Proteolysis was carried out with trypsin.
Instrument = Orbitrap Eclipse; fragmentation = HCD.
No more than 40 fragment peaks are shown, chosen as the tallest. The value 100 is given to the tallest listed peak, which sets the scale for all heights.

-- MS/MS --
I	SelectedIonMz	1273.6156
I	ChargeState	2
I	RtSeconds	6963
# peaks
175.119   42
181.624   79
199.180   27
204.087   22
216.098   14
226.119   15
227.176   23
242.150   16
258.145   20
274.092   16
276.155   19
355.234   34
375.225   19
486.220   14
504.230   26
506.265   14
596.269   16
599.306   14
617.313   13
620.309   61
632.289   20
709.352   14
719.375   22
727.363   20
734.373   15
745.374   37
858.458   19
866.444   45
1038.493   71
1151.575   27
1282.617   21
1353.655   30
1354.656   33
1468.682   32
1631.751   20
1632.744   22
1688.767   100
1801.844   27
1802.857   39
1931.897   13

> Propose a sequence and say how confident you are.
ILQSSSEIGYDAMLGDFVNMVEK, 99%

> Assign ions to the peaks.
199.180 is a2+; 216.098 is internal QS; 227.176 is b2+; 242.150 is internal LQ; 258.145 is y2-H2O+; 276.155 is y2+; 355.234 is b3+; 375.225 is y3+; 506.265 is y4+; 599.306 is b6-NH3+; 620.309 is y5+; 719.375 is y6+; 727.363 is b7-H2O+; 745.374 is b7+; 858.458 is b8+; 866.444 is y7+; 1038.493 is y9+; 1151.575 is y10+; 1282.617 is y11+; 1353.655 is y12+; 1354.656 is y12+ isotope; 1468.682 is y13+; 1631.751 is y14+; 1632.744 is y14+ isotope; 1688.767 is y15+; 1801.844 is y16+; 1802.857 is y16+ isotope

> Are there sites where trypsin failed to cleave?
It has none.

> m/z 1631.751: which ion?
For m/z 1631.751, the assignment is y14+: the last 14 residues (YDAMLGDFVNMVEK), charge 1+.

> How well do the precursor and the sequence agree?
Error in ppm: +3.4 (calculated m/z 1273.6113).